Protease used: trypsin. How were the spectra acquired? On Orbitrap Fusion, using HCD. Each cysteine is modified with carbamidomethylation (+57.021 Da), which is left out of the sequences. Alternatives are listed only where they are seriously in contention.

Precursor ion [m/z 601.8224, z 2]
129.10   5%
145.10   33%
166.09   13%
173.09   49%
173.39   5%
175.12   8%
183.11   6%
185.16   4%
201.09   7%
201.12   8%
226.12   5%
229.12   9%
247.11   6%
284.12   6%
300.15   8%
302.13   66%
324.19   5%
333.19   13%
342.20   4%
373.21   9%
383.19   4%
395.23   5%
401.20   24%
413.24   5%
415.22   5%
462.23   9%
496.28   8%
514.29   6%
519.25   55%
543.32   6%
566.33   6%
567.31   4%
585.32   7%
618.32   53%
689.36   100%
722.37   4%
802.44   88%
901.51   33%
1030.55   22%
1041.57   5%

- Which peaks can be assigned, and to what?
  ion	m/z
y1 +R	175.12
y3 +GT	333.19
y4 +E	462.23
y5 +G	519.25
y6 +V	618.32
y7 +A	689.36
y8 +L	802.44
y9 +V	901.51
y10 +E	1030.55
b2 +TA	173.09
b3 +E	302.13
b4 +V	401.20
b5 +L	514.29
b6 +A	585.32
b3-H2O	284.12
b4-H2O	383.19
b5-H2O	496.28
b6-H2O	567.31
a2	145.10
a4	373.21
internal-AE	201.09
internal-EV-CO	201.12
internal-EV	229.12
internal-AEV	300.15
internal-EVL-H2O	324.19
internal-EVL	342.20
internal-AEVL	413.24

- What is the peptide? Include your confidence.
  1. TAEVLAVGEGTR [99%]

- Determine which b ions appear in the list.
  b2, b3, b4, b5 and b6.